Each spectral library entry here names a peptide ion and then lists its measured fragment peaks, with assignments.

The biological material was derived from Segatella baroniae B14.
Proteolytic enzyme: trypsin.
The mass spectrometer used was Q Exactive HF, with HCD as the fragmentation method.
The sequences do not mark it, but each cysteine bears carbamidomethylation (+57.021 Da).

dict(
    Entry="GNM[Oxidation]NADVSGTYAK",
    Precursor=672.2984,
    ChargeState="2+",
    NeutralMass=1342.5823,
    ions={93.376: 5, 127.050: 6, 129.102: (20, "y1-H2O"), 130.086: (9, "y1-NH3"), 136.076: (14, "imm. Y"), 147.113: (19, "y1"), 155.045: (6, "b2-NH3"), 172.072: (16, "b2"), 175.120: 4, 198.087: 6, 210.087: 5, 216.105: 7, 217.064: 5, 218.150: (22, "y2"), 238.082: 7, 245.059: 4, 255.110: (13, "b3-CH4SO"), 262.086: (19, "int. NM[Oxidation]"), 302.080: (15, "b3-NH3"), 307.103: 5, 319.107: (18, "b3"), 333.122: (6, "int. M[Oxidation]NA"), 352.124: 11, 371.102: 10, 381.214: (24, "y3"), 388.128: 8, 395.166: 5, 406.137: 10, 416.123: (16, "b4-NH3"), 423.159: 10, 433.148: (5, "b4"), 448.148: (6, "int. M[Oxidation]NAD"), 459.166: 5, 462.199: 5, 482.259: (10, "y4"), 484.169: 5, 487.158: (15, "b5-NH3"), 504.186: (6, "b5"), 521.163: 10, 530.509: 5, 538.187: 5, 539.281: (27, "y5"), 561.846: 6, 578.255: (11, "y11-NH3(2+)"), 585.163: 7, 586.762: (8, "y11(2+)"), 602.189: (7, "b6-NH3"), 605.257: 5, 608.295: 8, 622.779: 5, 623.271: 9, 626.314: (87, "y6"), 631.786: 7, 640.301: (6, "p-CH4SO(2+)"), 655.267: 7, 707.374: (4, "y7-H2O"), 725.384: (53, "y7"), 822.393: (7, "y8-H2O"), 840.410: (100, "y8"), 911.449: (50, "y9"), 991.429: 4, 1008.458: (11, "y10-NH3"), 1025.488: (53, "y10"), 1172.527: (6, "y11")}
)
Confidence: very strong, 99%

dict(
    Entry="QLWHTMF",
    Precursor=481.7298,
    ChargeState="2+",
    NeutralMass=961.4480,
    ions={70.066: 39, 72.081: 27, 74.061: (15, "imm. T"), 84.045: (18, "imm. Q-NH3"), 84.081: 18, 86.097: (62, "imm. L/I"), 101.072: (12, "a1"), 104.053: (41, "imm. M"), 110.072: (21, "imm. H"), 120.081: (100, "imm. F"), 129.103: 32, 130.086: 10, 136.076: 67, 143.118: 7, 147.113: 16, 157.097: 9, 159.092: (61, "imm. W"), 166.086: (59, "y1"), 171.113: 10, 175.119: 6, 196.144: 14, 197.128: 42, 205.100: (15, "int. TM-CO"), 214.155: (21, "a2"), 224.139: (12, "b2-H2O"), 225.124: (6, "b2-NH3"), 233.096: (6, "int. TM"), 233.128: 17, 239.114: (11, "int. HT"), 244.165: 22, 260.145: 18, 261.123: 10, 274.142: (22, "b4-H2O(2+)"), 283.144: (48, "b4(2+)"), 297.126: (8, "y2"), 301.663: 15, 302.651: 13, 310.668: 8, 311.138: 72, 315.660: 30, 324.145: (28, "int. WH"), 324.666: (49, "b5-H2O(2+)"), 334.176: 6, 343.182: 8, 352.680: 8, 367.184: 8, 382.177: 22, 394.674: 18, 410.100: 9, 425.193: (14, "int. WHT"), 463.720: 13, 472.725: (10, "p-H2O(2+)"), 519.281: 7, 520.270: 13, 535.233: (7, "y4"), 547.277: (13, "b4-H2O"), 548.262: (24, "b4-NH3"), 604.302: 9, 605.282: 12, 621.287: 42, 630.315: 7, 631.300: 29, 648.325: (6, "b5-H2O"), 649.310: (39, "b5-NH3")}
)
Confidence: strong, 95%

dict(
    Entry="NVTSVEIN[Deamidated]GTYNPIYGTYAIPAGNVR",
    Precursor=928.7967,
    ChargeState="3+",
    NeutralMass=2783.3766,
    ions={211.144: (3, "int. PI"), 214.118: (10, "b2"), 237.123: 2, 270.144: 3, 278.113: (2, "int. YN"), 297.157: (2, "b3-H2O"), 304.128: (5, "int. GTY-H2O"), 307.174: (3, "y6(2+)"), 315.166: (4, "b3"), 322.139: (2, "int. GTY"), 325.187: (2, "int. NPI"), 340.159: (2, "int. PAGN"), 366.177: 4, 374.207: (2, "int. PIY"), 384.187: (8, "b4-H2O"), 393.175: (2, "int. GTYA"), 402.197: (2, "b4"), 417.198: (3, "int. TSVE"), 439.235: 2, 445.251: (3, "y4"), 483.255: (10, "b5-H2O"), 488.251: (2, "int. YNPI"), 501.266: (3, "b5"), 514.269: 3, 516.289: (4, "y5"), 534.180: 2, 551.209: 3, 596.315: (7, "y6-NH3"), 612.300: (3, "b6-H2O"), 613.341: (100, "y6"), 630.309: (10, "b6"), 631.322: 2, 651.311: 2, 664.292: 3, 725.383: (4, "b7-H2O"), 726.426: (24, "y7"), 743.393: (8, "b7"), 744.420: 2, 761.346: 3, 766.373: 2, 793.337: 3, 797.462: (44, "y8"), 924.404: 2, 960.525: (21, "y9"), 998.479: (3, "b10-H2O"), 1016.489: (3, "b10"), 1061.572: (9, "y10"), 1064.467: 2, 1080.487: 2, 1100.582: (5, "y11-H2O"), 1118.593: (36, "y11"), 1161.548: (3, "b11-H2O"), 1162.538: 2, 1179.553: (2, "b11"), 1263.646: (7, "y12-H2O"), 1265.630: 2, 1275.589: (4, "b12-H2O"), 1281.656: (36, "y12"), 1292.620: 2, 1293.596: (11, "b12"), 1394.737: (2, "y13"), 1473.780: (5, "y14-H2O"), 1491.793: (8, "y14"), 1503.732: (2, "b14")}
)
Confidence: strong, 95%

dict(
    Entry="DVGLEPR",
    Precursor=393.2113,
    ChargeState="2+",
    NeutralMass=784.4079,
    ions={55.055: 2, 60.045: 1, 63.478: 2, 70.066: (5, "imm. P"), 72.081: (25, "imm. V"), 74.061: 1, 84.045: (2, "imm. E-H2O"), 84.081: 6, 86.097: (13, "imm. L/I"), 87.056: 1, 88.040: (3, "a1"), 102.055: (1, "imm. E"), 110.072: 3, 120.081: 5, 127.087: 6, 129.102: 6, 130.086: 3, 131.081: 1, 136.076: 4, 142.086: 6, 143.118: (4, "int. GL-CO"), 147.113: 4, 158.092: (1, "y1-NH3"), 169.097: 5, 169.133: 1, 170.081: 2, 171.113: (2, "int. GL"), 175.119: (7, "y1"), 187.108: (100, "a2"), 197.128: 1, 201.124: 1, 212.140: 1, 215.102: (12, "b2"), 216.109: 1, 255.145: (11, "y2-NH3"), 272.124: (4, "b3"), 272.171: (34, "y2"), 340.690: 2, 366.179: 1, 373.256: 1, 383.201: (1, "y3-H2O"), 401.214: (5, "y3"), 514.299: (3, "y4"), 571.320: (45, "y5")}
)
Confidence: very strong, 98%

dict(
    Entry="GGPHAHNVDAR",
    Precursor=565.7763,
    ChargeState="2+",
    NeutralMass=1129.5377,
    ions={84.081: 3, 110.072: (5, "imm. H"), 122.072: 3, 125.562: 3, 129.102: 5, 147.113: 4, 150.067: 5, 158.093: (4, "y1-NH3"), 175.119: (10, "y1"), 194.093: (5, "b3-H2O"), 194.870: 3, 199.448: 3, 207.123: (6, "int. PH-CO"), 209.104: (3, "int. HA"), 212.103: (6, "b3"), 215.624: 9, 215.646: 3, 229.129: (5, "y2-NH3"), 235.119: (6, "int. PH"), 246.127: 3, 246.156: (100, "y2"), 267.700: 3, 301.215: 5, 306.212: 3, 321.167: (15, "a4"), 349.160: (16, "b4"), 361.182: (4, "y3"), 392.206: (18, "a5"), 420.200: (23, "b5"), 443.211: 4, 460.233: (6, "y8(2+)"), 466.210: 4, 501.742: 3, 508.758: (14, "y9(2+)"), 509.245: 4, 529.265: (9, "a6"), 537.253: 8, 556.758: 4, 557.262: (12, "b6"), 574.295: (12, "y5"), 671.306: (4, "b7"), 711.352: (45, "y6"), 771.357: 6, 782.391: (40, "y7"), 885.395: (35, "b9"), 919.445: (16, "y8")}
)
Confidence: very strong, 99%